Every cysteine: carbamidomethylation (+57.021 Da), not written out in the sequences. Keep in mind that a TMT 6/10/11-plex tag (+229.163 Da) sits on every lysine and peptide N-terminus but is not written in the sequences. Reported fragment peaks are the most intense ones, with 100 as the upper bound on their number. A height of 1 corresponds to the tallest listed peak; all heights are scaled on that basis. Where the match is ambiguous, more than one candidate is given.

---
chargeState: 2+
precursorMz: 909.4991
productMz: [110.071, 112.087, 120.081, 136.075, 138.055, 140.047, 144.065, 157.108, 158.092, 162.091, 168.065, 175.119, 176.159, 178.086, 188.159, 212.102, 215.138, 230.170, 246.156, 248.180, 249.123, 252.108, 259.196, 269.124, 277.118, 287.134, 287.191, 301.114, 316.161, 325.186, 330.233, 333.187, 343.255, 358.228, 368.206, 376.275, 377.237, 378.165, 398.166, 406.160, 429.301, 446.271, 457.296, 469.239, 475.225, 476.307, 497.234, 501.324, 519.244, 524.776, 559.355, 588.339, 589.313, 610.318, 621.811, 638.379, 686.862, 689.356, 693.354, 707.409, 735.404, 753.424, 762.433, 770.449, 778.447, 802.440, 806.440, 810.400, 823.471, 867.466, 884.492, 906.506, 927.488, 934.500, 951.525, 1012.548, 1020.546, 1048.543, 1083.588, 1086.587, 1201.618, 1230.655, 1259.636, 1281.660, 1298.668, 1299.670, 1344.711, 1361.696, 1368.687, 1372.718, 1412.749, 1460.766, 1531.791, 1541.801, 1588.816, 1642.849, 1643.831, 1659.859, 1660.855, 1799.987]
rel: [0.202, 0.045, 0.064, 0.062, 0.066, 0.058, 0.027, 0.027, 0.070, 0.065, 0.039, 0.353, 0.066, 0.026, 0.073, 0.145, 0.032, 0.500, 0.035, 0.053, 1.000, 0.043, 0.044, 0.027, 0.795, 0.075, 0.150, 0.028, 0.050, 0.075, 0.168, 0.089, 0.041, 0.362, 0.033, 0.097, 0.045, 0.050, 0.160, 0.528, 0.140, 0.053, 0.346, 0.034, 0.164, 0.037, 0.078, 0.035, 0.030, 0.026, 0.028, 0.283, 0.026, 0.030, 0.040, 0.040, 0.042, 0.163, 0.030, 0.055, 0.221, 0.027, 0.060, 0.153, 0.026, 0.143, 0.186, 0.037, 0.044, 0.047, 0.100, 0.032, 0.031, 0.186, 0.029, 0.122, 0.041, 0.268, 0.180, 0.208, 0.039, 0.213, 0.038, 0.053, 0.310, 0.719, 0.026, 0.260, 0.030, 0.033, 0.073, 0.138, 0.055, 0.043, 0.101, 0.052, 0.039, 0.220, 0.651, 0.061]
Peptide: GAVMFAQNPNLLSAR - 99%
PTMs: only the fixed ones; Formula: C77[13C]4H133N22[15N]O22S; Calculated mass: 1816.9821 Da; Error: +0.9 ppm; Share of listed intensity explained: 41%; Protein match: Heat shock 70 kDa protein 12A (NEMVEDRAFT_v1g241559, A7RYG6); Organism: Nematostella vectensis; Order not fixed by the main ion series: P9-N10
Peak assignments:
175.12 → y1
246.16 → y2
333.19 → y3
446.27 → y4
559.36 → y5
770.45 → y7
884.49 → y8
1012.55 → y9
1083.59 → y10
1230.66 → y11
1361.70 → y12
1460.77 → y13
1531.79 → y14
287.19 → b1
358.23 → b2
457.30 → b3
588.34 → b4
735.40 → b5
806.44 → b6
934.50 → b7
1048.54 → b8
1259.64 → b10
1372.72 → b11
157.11 → y1-H2O
158.09 → y1-NH3
316.16 → y3-NH3
753.42 → y7-NH3
867.47 → y8-NH3
259.20 → a1
330.23 → a2
429.30 → a3
707.41 → a5
778.45 → a6
906.51 → a7
1020.55 → a8
325.19 → internal PNL
112.09 → immonium R-NH3
120.08 → immonium F
230.17 → intact tag

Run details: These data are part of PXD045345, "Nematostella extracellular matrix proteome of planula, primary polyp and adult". Sample organism: Nematostella vectensis. Proteolysis was carried out with trypsin. The instrument was Q Exactive.